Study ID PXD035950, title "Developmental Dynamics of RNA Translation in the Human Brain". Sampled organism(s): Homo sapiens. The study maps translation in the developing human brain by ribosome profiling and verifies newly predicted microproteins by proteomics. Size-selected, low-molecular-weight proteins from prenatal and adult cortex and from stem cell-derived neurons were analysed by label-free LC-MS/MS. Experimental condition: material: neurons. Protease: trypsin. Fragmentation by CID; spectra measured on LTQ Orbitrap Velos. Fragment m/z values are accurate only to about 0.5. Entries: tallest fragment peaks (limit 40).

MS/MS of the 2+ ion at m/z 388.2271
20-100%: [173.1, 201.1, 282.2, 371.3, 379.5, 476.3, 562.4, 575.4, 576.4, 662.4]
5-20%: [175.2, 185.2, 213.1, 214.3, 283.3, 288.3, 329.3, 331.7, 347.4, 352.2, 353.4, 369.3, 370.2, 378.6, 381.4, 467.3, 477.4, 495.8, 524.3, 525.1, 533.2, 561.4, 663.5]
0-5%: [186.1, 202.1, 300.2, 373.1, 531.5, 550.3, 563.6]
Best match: ISVFRPG
Confidence: 0.99
Modifications: none
Monoisotopic mass: 774.4388 Da
Precursor error: +1.1 ppm
Matched intensity: 60%
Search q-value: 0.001
Protein: Single-stranded DNA-binding protein, mitochondrial (SSBP1, Q04837)
Position in protein: 87-93
Species: Homo sapiens
Assigned peaks: 173.1 (y2 or a2); 201.1 (b2); 282.2 (b3-H2O); 288.3 (y5^2); 300.2 (b3); 329.3 (y3); 331.7 (y6^2); 379.5 (prec-H2O^2); 476.3 (y4); 477.4 (y4 M+1); 575.4 (y5); 576.4 (y5 M+1); 662.4 (y6); 663.5 (y6 M+1)